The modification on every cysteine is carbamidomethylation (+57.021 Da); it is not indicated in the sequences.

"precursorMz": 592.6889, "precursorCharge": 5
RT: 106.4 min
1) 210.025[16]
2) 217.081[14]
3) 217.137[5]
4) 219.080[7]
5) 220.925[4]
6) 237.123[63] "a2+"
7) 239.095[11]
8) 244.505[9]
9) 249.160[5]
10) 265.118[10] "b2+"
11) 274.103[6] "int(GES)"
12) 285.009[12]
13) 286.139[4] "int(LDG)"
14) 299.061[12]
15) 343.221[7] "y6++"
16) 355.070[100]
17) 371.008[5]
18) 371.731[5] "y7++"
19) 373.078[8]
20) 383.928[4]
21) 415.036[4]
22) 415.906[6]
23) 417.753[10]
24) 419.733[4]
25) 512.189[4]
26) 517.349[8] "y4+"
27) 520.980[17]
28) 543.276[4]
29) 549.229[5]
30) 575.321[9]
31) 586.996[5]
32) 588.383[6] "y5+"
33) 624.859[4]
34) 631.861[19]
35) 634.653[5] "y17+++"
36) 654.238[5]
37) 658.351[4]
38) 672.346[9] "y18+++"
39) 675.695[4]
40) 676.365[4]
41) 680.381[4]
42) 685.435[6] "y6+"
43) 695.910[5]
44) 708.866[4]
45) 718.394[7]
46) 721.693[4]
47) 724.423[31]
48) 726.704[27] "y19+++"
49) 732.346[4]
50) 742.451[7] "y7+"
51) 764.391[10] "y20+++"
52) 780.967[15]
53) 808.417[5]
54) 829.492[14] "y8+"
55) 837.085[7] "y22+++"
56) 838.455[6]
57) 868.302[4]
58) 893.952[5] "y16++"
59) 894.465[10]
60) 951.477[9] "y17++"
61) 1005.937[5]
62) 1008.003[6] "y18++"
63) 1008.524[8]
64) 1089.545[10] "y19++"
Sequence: TYGESMLYLDGQRHFNSMSGPATLRK, 90%
Elemental formula: C128H199N37O40S2
Calculated monoisotopic mass: 2958.4116 Da
Intensity explained: 34%
Cleavages seen: 12 of 25
Protein match: Acyl-coenzyme A thioesterase 9, mitochondrial (ACOT9, Q9Y305)

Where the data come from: Species listed for the study: Homo sapiens and Mus musculus. The enzyme used for digestion was trypsin. MS instrument: Q Exactive.